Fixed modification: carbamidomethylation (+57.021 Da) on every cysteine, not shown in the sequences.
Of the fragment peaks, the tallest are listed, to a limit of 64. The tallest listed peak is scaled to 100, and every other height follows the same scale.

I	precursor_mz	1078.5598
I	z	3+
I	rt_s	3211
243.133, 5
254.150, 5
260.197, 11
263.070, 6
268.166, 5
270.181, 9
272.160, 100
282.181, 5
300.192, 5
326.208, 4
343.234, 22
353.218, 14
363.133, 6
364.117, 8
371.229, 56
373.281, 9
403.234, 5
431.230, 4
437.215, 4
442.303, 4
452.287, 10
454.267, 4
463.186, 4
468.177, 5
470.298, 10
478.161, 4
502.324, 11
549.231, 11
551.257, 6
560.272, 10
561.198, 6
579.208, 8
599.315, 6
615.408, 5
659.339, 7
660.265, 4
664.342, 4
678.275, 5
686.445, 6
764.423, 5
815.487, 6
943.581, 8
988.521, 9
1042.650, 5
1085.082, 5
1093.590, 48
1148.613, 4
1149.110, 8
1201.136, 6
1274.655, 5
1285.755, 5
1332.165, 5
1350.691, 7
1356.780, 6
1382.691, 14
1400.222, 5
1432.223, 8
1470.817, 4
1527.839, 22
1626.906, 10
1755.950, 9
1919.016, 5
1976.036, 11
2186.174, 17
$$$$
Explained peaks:
260.20 → y2 +LK
373.28 → y3 +I
502.32 → y4 +E
615.41 → y5 +I
686.45 → y6 +A
815.49 → y7 +E
943.58 → y8 +K
1042.65 → y9 +V
1356.78 → y12 +ANE
1470.82 → y13 +N
1527.84 → y14 +G
764.42 → y14^2
1626.91 → y15 +V
1755.95 → y16 +E
1919.02 → y17 +Y
1976.04 → y18 +G
988.52 → y18^2
2186.17 → y20 +PL
1093.59 → y20^2
1201.14 → y22^2 +SQ
1274.66 → y23^2 +M[Oxidation]
1332.17 → y24^2 +D
1382.69 → y25^2 +T
1432.22 → y26^2 +V
272.16 → b3 +TVA
371.23 → b4 +V
470.30 → b5 +V
1085.08 → y20-NH3^2
1148.61 → y21-H2O^2
1149.11 → y21-NH3^2
1350.69 → y25-CH4SO^2
1400.22 → y26-CH4SO^2
254.15 → b3-H2O
353.22 → b4-H2O
452.29 → b5-H2O
343.23 → a4
442.30 → a5
243.13 → int(IE)
263.07 → int(DM[Oxidation])
268.17 → int(PLG)
270.18 → int(VAV)
282.18 → int(VVT-H2O)
300.19 → int(VVT)
363.13 → int(M[Oxidation]SQ)
364.12 → int(TDM[Oxidation])
431.23 → int(PLGY)
463.19 → int(VTDM[Oxidation])
478.16 → int(DM[Oxidation]SQ)
560.27 → int(PLGYE)
659.34 → int(PLGYEV)
Possible identities: {"TVAVVTDM[Oxidation]SQPLGYEVGNANEVKEAIEILK": "99%"}
Calculated mass: 3232.6537 Da
Mass error: +1.2 ppm
Cleavages seen: 22 of 29
Protein: Pyrimidine-nucleoside phosphorylase (Cthe_0678, A3DD84)
Residues: 232-261
Observed mass: 3232.658 Da
Residues the ladder does not order: T1-A3, S9-Q10, P11-L12, A19-E21, L29-K30

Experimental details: The sample: organism: SEM1b microbial consortium (Ruminiclostridium thermocellum, Coprothermobacter proteolyticus, Methanothermobacter thermautotrophicus and others); material: cells from culture; medium: spruce cellulose medium; time: 23 h. Protease: trypsin. The fragmentation method was HCD, and the measurements were made on Q Exactive.